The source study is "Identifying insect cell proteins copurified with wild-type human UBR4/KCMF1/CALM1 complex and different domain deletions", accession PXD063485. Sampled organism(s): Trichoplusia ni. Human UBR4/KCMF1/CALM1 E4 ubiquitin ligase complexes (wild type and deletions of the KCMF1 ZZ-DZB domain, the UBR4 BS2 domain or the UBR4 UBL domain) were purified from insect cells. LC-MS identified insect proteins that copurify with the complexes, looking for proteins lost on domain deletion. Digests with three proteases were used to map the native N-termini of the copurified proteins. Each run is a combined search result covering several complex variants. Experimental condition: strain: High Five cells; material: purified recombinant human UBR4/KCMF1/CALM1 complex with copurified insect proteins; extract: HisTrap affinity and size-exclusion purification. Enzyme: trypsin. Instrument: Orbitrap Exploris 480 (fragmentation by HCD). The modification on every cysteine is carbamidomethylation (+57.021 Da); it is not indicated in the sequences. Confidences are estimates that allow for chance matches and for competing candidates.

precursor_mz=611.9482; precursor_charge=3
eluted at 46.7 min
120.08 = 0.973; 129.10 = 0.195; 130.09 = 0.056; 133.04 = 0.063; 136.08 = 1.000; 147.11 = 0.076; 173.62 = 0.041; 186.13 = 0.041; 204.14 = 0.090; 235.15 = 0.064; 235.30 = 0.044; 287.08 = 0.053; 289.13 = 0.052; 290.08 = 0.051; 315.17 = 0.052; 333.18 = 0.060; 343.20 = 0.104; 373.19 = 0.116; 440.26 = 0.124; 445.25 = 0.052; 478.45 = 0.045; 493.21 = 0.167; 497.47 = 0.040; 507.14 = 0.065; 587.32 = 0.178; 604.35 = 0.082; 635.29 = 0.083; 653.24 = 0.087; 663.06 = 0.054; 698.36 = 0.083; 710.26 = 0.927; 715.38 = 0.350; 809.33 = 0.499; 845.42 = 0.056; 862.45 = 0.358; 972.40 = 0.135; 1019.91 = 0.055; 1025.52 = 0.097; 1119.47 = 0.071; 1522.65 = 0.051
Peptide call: KVDPFQFYVGCCEGK
Certainty: very high, 99%
Modifications: only the fixed ones
Formula: C82H120N20O24S2
Calculated mass: 1832.8226 Da
Precursor error: +0.1 ppm
Matched intensity: 89%
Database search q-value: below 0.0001
From protein: Ankyrin-1-like isoform X1 (LOC113497879, A0A7E5VYS0)
Species: Trichoplusia ni
Order taken from the database: K1-D3
Peaks accounted for: Y immonium 136.08; F immonium 120.08; y_6+ 710.26; y_7+ 809.33; b_7+ 862.45; b_6+ 715.38; y_1-H2O+ 129.10; b_5+ 587.32; y_4+ 493.21; y_8+ 972.40; b_4+ 440.26; PFQ internal 373.19; b_3+ 343.20; b_8+ 1025.52; y_2+ 204.14; y_5+ 653.24; b_6-NH3+ 698.36; y_1+ 147.11; y_9+ 1119.47; GCCE internal 507.14; C(cam) immonium 133.04; y_3+ 333.18; b_7-NH3+ 845.42; y_1-NH3+ 130.09; y_3-H2O+ 315.17; CE internal 290.08; y_2-H2O+ 186.13